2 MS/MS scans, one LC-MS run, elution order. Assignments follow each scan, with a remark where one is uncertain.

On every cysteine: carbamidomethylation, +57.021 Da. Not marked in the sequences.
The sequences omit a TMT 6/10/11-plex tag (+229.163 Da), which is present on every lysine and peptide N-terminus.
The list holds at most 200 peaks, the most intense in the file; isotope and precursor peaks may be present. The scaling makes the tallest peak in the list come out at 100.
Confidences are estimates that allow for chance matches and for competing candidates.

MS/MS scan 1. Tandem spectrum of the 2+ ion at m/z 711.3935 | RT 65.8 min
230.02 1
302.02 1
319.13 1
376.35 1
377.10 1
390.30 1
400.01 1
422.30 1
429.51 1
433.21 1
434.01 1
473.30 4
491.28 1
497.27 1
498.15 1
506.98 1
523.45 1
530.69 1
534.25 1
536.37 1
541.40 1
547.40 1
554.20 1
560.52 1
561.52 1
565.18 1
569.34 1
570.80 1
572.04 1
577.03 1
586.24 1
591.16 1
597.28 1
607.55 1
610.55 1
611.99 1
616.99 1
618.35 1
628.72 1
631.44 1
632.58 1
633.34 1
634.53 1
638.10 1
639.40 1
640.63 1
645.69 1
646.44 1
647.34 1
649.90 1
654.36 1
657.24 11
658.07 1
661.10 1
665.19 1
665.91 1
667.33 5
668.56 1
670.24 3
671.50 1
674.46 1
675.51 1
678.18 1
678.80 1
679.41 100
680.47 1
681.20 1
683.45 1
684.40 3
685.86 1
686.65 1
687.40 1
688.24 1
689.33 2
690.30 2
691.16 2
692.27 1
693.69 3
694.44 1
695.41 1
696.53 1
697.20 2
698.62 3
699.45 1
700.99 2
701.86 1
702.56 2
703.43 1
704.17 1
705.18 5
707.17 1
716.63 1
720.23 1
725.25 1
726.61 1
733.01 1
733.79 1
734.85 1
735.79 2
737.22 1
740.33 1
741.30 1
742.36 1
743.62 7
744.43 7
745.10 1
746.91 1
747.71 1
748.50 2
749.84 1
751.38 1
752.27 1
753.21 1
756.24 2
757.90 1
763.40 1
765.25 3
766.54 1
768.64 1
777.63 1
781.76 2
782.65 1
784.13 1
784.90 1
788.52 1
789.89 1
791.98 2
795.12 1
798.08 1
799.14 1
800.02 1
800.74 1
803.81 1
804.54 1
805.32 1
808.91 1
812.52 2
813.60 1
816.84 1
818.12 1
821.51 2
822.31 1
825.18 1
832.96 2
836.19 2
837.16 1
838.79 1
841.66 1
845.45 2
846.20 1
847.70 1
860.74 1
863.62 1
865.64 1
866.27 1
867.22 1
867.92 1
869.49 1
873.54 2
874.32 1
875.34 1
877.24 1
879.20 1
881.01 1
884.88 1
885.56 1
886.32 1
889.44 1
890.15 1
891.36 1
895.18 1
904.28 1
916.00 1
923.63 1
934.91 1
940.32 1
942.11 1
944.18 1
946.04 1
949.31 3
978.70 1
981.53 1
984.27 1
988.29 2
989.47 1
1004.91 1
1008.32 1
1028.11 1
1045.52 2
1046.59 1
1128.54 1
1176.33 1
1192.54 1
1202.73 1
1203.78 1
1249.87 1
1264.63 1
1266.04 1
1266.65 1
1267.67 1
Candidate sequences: no peptide assigned

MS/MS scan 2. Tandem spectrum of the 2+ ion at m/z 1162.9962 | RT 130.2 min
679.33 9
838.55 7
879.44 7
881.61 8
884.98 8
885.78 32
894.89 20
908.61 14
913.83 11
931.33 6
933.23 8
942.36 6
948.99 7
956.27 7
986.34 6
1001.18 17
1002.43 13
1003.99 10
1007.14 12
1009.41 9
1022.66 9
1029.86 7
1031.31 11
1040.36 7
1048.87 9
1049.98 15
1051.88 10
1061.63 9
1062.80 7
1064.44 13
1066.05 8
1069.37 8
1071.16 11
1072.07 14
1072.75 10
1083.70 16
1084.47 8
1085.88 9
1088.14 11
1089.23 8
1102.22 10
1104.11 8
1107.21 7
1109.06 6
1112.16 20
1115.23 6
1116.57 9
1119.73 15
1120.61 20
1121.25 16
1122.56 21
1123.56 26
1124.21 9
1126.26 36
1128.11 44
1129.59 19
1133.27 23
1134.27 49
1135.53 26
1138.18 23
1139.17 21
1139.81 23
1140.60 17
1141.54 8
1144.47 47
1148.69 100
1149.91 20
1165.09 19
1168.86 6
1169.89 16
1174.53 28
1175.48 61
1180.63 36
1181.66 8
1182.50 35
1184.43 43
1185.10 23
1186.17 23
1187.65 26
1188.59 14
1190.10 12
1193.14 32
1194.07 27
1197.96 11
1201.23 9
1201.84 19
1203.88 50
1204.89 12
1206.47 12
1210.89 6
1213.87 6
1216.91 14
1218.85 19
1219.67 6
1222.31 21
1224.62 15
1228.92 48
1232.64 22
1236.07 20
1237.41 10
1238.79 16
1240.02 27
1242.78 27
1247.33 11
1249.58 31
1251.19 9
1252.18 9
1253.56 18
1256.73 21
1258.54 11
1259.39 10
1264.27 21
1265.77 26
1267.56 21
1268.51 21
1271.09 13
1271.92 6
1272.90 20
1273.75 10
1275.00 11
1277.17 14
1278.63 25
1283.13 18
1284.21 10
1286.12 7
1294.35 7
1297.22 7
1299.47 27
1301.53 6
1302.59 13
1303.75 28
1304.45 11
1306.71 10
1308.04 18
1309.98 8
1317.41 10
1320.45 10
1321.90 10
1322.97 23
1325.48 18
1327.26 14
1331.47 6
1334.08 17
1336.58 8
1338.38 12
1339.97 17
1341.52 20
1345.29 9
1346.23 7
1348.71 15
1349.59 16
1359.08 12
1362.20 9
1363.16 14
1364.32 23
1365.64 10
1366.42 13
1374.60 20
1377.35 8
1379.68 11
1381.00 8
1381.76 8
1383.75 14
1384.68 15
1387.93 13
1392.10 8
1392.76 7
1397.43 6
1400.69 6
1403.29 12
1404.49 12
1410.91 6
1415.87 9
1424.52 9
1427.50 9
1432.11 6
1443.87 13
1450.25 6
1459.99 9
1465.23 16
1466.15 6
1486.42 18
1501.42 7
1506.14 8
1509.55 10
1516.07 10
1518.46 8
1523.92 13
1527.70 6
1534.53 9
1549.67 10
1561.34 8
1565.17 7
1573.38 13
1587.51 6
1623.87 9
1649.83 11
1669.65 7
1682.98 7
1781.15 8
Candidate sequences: none found

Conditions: Source organism: Homo sapiens. The study engineers an Fc-based transport vehicle binding CD98hc (SLC3A2) to carry antibodies across the blood-brain barrier, and characterises its kinetics and biodistribution in knock-in mice and cynomolgus monkeys. These runs are TMT-multiplexed proteomics of isolated brain vessels (capillaries), likely used to profile membrane transporter targets such as CD98hc at the blood-brain barrier. The runs are two TMT sets, each split into 8 high-pH fractions. Protein digestion was performed with trypsin. The spectra come from Orbitrap Fusion, and fragmentation was by CID. Fragment masses are of low resolution, good to about 0.5 m/z.